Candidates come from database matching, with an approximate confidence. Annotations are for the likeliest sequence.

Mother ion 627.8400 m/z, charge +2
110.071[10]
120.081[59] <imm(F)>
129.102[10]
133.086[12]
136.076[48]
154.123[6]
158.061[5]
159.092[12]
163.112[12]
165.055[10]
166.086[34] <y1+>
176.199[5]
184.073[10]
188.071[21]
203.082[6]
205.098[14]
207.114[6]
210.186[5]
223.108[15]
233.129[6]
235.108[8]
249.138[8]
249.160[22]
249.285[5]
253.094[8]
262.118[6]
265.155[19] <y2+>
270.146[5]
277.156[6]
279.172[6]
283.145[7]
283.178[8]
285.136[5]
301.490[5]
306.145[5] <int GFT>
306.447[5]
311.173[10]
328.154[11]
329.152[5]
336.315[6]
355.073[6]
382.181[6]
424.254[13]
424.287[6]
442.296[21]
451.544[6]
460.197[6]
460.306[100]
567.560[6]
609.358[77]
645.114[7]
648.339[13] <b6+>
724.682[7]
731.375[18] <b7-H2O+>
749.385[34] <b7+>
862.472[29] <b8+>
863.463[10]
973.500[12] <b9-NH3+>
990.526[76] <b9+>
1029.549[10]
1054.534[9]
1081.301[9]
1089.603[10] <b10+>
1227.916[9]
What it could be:
* KSLDGFTIQVF, secure
Error: -0.1 ppm
Bond coverage: 5 of 10
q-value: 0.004
Source protein: 2'-5'-oligoadenylate synthase 2 (OAS2, P29728)
Location: 122-132
Observed mass: 1253.665 Da

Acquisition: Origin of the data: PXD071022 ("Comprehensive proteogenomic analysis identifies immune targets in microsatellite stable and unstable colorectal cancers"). Sample from Homo sapiens. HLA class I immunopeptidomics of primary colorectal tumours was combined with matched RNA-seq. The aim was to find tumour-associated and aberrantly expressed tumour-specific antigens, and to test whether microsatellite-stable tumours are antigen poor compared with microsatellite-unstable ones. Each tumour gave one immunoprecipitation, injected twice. The samples were not digested with a protease. The instrument used was Orbitrap Ascend.